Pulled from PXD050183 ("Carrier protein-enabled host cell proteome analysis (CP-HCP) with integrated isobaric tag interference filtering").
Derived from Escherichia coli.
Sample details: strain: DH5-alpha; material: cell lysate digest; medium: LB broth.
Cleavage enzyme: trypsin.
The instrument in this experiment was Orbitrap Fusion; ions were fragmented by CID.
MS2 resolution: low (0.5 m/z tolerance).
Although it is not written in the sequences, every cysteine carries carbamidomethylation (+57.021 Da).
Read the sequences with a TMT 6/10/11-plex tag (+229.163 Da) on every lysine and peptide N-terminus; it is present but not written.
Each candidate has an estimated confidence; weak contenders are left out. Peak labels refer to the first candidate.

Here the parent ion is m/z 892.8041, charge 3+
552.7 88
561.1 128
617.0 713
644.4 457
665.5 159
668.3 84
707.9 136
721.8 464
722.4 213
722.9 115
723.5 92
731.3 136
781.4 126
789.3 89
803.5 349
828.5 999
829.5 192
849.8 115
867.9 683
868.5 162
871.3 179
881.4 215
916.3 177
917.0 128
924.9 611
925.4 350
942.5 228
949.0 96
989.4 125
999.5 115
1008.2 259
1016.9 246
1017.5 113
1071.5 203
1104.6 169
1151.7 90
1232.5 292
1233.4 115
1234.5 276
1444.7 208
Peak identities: 644.4 y4+, 731.3 y5+, 828.5 y6+, 942.5 y7+, 1071.5 y8+, 1234.5 y9+, 1444.7 y11+, 668.3 b3+, 781.4 b4+, 989.4 b6+, 1104.6 b7+, 552.7 b7++, 1232.5 b8+, 617.0 b8++, 721.8 b10++, 803.5 b11++, 867.9 b12++, 924.9 b13++, 1016.9 b15++, 665.5 b9++ or y10-H2O++, 916.3 b13-NH3++ or b13-H2O++, 829.5 y6+ isotope, 1233.4 b8+ isotope
Peptide: QYFIAHDQPIYENPSPGNK (confidence 99%)
Modifications: only the fixed ones
Formula: C117[13C]8H184N28[15N]2O35
Calculated monoisotopic mass: 2675.3749 Da
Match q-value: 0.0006
Taxon: Escherichia coli
Measured neutral mass: 2675.390 Da